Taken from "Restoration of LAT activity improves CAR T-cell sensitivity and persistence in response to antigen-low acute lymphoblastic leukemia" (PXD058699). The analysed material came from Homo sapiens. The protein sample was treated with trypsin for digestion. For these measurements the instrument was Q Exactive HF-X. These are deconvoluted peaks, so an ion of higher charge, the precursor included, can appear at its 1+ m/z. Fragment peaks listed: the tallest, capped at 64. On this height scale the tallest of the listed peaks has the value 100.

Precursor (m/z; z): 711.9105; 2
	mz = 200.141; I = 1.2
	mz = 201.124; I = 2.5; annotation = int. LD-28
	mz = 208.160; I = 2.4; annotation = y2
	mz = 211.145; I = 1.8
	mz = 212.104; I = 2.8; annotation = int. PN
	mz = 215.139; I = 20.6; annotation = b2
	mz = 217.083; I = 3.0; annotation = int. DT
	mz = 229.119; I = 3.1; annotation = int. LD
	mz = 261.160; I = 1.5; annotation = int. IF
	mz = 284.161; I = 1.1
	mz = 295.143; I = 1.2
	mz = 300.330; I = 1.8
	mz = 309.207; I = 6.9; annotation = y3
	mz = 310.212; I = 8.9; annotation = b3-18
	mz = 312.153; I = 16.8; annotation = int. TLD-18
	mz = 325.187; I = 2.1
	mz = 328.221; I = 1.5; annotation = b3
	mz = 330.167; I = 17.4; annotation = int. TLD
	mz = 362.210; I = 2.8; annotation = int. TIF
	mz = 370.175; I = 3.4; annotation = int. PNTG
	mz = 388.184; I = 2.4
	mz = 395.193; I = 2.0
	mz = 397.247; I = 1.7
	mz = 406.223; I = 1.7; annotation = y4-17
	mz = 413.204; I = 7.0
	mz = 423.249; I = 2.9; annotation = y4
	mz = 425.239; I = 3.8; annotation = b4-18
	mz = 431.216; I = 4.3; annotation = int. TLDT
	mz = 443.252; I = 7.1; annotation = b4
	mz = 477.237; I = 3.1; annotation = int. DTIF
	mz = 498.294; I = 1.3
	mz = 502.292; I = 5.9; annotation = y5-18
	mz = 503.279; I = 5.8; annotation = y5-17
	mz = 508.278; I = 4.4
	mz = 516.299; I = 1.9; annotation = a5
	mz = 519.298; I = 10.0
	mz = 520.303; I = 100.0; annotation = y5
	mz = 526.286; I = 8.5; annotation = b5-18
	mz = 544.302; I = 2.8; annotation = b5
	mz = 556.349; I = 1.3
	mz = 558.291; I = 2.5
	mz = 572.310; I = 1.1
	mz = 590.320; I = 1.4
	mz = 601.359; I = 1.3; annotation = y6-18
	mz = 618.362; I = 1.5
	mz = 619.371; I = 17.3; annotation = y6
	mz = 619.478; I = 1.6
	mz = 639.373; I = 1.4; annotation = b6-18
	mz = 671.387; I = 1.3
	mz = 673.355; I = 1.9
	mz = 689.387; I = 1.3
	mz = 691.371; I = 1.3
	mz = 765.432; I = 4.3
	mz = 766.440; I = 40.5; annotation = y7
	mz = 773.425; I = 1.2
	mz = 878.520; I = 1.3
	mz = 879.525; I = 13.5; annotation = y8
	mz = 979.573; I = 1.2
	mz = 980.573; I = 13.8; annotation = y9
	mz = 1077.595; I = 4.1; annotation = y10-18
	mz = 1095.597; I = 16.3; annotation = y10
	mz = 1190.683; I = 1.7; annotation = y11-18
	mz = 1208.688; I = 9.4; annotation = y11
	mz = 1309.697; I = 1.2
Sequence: LTLDTIFVPNTGK[Label:2H(4)]
Confidence: secure, 99%
Could also be: none found
PTMs: a SILAC label on K13
Molecular formula: C65H103[2H]4N15O20
Cleavages seen: 10 of 12
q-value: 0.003
Source protein: Non-selective voltage-gated ion channel VDAC3 (VDAC3, Q9Y277)
Protein positions: 97-109
Observed mass: 1421.806 Da